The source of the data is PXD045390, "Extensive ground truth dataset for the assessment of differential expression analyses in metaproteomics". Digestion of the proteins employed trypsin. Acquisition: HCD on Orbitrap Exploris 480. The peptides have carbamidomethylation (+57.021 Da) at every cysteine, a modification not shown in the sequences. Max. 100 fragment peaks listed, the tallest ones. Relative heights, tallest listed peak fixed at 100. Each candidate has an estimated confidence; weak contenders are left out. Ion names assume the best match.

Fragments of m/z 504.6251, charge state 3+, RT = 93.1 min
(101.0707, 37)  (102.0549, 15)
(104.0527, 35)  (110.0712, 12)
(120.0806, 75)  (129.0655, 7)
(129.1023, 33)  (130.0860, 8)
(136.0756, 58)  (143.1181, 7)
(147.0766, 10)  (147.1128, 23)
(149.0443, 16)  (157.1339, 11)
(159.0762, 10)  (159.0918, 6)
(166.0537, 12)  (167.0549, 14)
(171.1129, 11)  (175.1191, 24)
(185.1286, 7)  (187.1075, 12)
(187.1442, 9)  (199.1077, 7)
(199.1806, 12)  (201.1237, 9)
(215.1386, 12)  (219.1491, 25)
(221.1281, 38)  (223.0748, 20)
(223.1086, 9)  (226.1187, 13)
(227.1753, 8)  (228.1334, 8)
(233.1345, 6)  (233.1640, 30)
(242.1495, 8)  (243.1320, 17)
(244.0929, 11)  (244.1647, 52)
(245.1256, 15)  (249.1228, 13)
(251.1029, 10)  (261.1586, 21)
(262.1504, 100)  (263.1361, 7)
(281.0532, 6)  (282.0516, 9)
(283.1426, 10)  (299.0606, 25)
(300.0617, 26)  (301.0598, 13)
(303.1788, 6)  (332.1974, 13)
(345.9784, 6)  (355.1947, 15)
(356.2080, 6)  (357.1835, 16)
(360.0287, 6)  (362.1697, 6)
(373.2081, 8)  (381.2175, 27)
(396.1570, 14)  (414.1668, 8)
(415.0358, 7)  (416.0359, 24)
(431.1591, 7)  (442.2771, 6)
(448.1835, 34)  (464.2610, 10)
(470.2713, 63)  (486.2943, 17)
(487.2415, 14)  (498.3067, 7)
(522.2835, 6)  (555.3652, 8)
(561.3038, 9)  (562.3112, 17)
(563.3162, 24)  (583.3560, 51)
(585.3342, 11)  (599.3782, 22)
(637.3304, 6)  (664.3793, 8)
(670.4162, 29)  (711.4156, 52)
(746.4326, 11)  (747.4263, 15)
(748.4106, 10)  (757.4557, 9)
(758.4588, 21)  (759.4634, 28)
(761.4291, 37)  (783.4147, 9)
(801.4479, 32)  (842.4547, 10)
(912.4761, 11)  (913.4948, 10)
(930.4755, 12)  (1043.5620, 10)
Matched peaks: y1+ 147.1128, y2+ 244.1647, y3+ 373.2081, y3++ 187.1075, y4+ 486.2943, y5+ 599.3782, y6+ 670.4162, y7+ 801.4479, b3+ 357.1835, b4+ 470.2713, b5+ 583.3560, b6+ 711.4156, b6++ 356.2080, b7+ 842.4547, b8+ 913.4948, y1-H2O+ 129.1023, y1-NH3+ 130.0860, y3-H2O+ 355.1947, y8-NH3+ 912.4761, a4+ 442.2771, a5+ 555.3652, Imm-Q 101.0707, Imm-E 102.0549, Imm-M 104.0527
Candidates, best first:
#1 RAEILQMALLEPK: 99%
Chemical formula: C67H118N18O19S
Theoretical neutral mass: 1510.8541 Da
Precursor error: -0.4 ppm
Cleavages seen: 10 of 12
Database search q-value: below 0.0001